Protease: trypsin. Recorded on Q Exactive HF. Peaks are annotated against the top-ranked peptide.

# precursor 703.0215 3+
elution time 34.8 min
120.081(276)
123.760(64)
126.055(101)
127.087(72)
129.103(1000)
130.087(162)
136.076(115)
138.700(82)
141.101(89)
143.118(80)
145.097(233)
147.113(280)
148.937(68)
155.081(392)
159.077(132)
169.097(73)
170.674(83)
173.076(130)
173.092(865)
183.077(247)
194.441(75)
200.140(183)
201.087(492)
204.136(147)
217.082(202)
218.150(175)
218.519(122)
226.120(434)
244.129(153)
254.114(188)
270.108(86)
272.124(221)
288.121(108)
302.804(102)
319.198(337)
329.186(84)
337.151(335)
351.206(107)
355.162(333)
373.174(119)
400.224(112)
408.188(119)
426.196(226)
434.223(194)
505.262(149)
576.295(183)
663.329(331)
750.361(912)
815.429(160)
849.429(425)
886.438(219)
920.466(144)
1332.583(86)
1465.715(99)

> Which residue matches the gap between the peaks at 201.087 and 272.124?
Measured gap 71.037 versus residue mass 71.037: a match to alanine (A).

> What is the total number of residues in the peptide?
A total of 22 residues.

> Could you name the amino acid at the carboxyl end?
Lysine, i.e. K.

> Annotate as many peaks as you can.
{"129.103": "y1-H2O", "130.087": "y1-NH3", "147.113": "y1", "159.077": "internal AS", "173.092": "a2", "183.077": "b2-H2O", "200.140": "y2-H2O", "201.087": "b2", "217.082": "internal SE", "218.150": "y2", "244.129": "a3", "254.114": "b3-H2O", "270.108": "internal ASE-H2O", "272.124": "b3", "288.121": "internal ASE", "319.198": "y3", "355.162": "b4-H2O", "373.174": "b4", "426.196": "b5-H2O", "434.223": "y4", "505.262": "y5", "576.295": "y6", "663.329": "y7", "750.361": "y8", "849.429": "y9", "920.466": "y10"}

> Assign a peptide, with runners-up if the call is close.
1. EAATAAKEKASEAVSSAADTAK | 0.99